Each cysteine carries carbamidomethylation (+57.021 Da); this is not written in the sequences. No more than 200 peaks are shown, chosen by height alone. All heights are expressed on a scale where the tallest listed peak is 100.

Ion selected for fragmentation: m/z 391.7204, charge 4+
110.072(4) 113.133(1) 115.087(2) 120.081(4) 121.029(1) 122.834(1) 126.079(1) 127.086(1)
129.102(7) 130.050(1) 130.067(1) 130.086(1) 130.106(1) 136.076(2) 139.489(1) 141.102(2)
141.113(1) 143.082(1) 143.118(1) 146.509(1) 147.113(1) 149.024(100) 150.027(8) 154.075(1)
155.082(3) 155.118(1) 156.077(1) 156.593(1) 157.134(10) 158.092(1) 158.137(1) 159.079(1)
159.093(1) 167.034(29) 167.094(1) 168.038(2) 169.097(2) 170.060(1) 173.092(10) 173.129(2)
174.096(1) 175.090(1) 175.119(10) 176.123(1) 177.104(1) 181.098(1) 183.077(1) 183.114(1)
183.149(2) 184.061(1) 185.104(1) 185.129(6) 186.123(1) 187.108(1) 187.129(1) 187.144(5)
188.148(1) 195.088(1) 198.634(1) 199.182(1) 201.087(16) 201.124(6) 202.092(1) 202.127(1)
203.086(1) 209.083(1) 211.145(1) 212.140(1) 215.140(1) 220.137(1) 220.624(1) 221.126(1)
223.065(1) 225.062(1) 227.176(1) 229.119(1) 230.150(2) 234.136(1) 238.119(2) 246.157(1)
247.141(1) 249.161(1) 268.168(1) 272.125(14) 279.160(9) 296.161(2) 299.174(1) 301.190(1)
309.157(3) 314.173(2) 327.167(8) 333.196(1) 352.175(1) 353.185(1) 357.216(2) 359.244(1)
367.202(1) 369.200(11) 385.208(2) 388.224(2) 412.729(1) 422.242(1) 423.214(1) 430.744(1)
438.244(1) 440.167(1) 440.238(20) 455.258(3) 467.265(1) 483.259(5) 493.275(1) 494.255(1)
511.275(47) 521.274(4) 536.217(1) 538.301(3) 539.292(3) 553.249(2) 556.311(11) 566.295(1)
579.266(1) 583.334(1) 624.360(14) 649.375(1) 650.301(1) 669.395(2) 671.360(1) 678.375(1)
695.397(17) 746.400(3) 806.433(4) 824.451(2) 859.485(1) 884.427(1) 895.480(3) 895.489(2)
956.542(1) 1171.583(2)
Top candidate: TKPASAIAEAIAAGHR
Confidence in the match: 0.99
Modifications: none; Chemical formula: C67H114N22O21; Calculated mass: 1562.8529 Da; Precursor mass error: -0.3 ppm; Share of listed intensity explained: 37%; Bonds covered: 10 of 15; Precursor neutral mass: 1562.852 Da; Stretches of unproven order: T1-K2, P3-A6, A8-E9
Assigned peaks:
- y1+, 175.119
- y2++, 156.593
- y3+, 369.200
- y3++, 185.104
- y4+, 440.238
- y4++, 220.624
- y5+, 511.275
- y6+, 624.360
- y7+, 695.397
- y9+, 895.480
- b2+, 230.150
- b6+, 556.311
- b7+, 669.395
- y1-NH3+, 158.092
- y3-NH3+, 352.175
- y4-NH3+, 423.214
- y7-NH3+, 678.375
- y8-H2O+, 806.433
- b2-H2O+, 212.140
- b5-H2O+, 467.265
- b5-H2O++, 234.136
- b6-H2O+, 538.301
- int AEA, 272.125
- int IAE-H2O, 296.161
- int IAE, 314.173
- int PASA, 327.167
- int AIAE, 385.208
- immonium H, 110.072
- y1+ 13C, 176.123
- y4++ 13C, 221.126

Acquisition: Sample origin: Enterobacter cloacae. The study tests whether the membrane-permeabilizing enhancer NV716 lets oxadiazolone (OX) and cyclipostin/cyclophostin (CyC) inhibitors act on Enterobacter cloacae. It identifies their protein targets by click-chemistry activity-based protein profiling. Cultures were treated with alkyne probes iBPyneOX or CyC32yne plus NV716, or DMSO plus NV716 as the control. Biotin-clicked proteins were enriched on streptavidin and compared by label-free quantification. Experimental condition: strain: ATCC 23355; material: cell lysate; extract: streptavidin enrichment of click-labelled proteins. Digestion protease: trypsin. Measured on Q Exactive Plus. Charge deconvolution was applied to those fragments whose charge was readable.